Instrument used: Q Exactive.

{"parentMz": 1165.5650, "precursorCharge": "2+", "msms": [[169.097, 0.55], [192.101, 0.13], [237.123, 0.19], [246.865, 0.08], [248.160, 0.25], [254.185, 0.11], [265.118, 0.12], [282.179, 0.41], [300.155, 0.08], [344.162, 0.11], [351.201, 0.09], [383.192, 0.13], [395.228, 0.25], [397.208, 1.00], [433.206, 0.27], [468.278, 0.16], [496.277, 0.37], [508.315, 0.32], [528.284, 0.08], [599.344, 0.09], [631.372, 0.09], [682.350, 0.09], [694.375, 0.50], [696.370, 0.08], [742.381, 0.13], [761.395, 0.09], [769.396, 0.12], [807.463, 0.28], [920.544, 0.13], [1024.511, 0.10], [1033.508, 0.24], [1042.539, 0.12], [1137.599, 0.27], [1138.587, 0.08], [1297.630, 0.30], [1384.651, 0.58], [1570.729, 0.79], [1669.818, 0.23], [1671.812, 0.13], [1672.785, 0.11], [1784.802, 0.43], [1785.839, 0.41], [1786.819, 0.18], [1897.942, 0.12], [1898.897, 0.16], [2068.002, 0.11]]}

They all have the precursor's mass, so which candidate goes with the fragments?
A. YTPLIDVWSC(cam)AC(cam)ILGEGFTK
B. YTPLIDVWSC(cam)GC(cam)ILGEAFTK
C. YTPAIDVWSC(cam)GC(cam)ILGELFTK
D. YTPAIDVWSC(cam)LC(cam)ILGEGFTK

Answer: C
The b and y ion matches total 5 for A, 4 for B, 16 for C and 13 for D.

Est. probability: 0.99
Assignments: y(2) at 248.160, y(3) at 395.228, y(4) at 508.315, y(6) at 694.375, y(7) at 807.463, y(8) at 920.544, y(10) at 1137.599, y(11) at 1297.630, y(12) at 1384.651, y(13) at 1570.729, y(14) at 1669.818, y(15) at 1784.802, y(16) at 1897.942, b(2) at 265.118, b(4) at 433.206, b(9) at 1033.508, y(18)-H2O++ at 1024.511, b(3)-H2O at 344.162, b(5)-H2O at 528.284, b(7)-H2O at 742.381, a(2) at 237.123, int PA at 169.097, int PAI at 282.179, int AID at 300.155, int PAID at 397.208, int PAIDV at 496.277, int PAIDVW at 682.350, y(10) 13C at 1138.587